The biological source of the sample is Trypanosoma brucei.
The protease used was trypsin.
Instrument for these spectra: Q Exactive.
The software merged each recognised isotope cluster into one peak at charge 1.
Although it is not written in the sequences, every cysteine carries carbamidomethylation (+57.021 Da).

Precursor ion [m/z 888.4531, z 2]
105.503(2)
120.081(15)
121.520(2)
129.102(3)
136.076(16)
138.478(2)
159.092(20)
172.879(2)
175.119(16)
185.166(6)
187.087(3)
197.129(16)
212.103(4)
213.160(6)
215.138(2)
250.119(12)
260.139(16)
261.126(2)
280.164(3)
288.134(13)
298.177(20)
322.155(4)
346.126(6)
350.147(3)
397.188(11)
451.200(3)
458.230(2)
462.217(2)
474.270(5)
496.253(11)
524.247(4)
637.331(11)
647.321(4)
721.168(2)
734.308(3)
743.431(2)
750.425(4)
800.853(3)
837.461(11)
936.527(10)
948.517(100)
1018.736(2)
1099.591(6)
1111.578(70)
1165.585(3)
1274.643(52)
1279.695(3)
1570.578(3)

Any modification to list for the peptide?
Negative.

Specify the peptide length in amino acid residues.
The peptide has 14 residues.

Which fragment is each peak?
120.081,imm F
136.076,imm Y
159.092,imm W
175.119,y1+
197.129,b2-H2O+
215.138,b2+
260.139,internal-TW-CO
261.126,internal-YP
288.134,internal-TW
298.177,b3-H2O+
322.155,internal-WY-CO
350.147,internal-WY
451.200,internal-TWY
524.247,y4+
637.331,y5+
647.321,b5-H2O+
948.517,y8+
1111.578,y9+
1274.643,y10+

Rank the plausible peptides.
LTTWYYPTILFSDR
Certainty: 99%
Lower-ranked matches: none close